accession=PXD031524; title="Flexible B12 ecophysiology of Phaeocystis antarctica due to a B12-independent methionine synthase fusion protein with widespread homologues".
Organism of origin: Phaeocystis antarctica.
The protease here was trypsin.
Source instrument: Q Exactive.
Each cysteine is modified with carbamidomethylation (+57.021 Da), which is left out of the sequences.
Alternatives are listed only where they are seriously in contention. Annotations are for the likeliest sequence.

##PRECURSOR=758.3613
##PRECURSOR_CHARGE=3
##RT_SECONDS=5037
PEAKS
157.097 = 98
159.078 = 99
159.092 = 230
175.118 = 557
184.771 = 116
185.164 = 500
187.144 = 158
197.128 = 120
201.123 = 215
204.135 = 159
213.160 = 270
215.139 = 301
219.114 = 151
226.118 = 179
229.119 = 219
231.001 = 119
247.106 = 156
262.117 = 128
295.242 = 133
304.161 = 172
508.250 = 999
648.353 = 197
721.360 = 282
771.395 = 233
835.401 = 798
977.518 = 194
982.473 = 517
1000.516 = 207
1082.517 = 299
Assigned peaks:
ion	m/z
y1+ +R	175.12
y2+ +E	304.16
y3++ +F	226.12
y4+ +G	508.25
y6+ +NV	721.36
y7+ +N	835.40
y8+ +F	982.47
b2+ +LV	213.16
a2+	185.16
internal VG	157.10
internal EV-CO	201.12
internal EV	229.12
internal FN	262.12
Top hit: LVDDKAEVEEYFNNVGFER
Confidence: confident
Next best: none close
Modifications: none; Calculated monoisotopic mass: 2272.0648 Da; Share of listed intensity explained: 63%; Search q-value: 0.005; Protein match: Magnesium-protoporphyrin IX methyltransferase C-terminal domain-containing protein (PANT1444_LOCUS17697, A0A7S0HX88)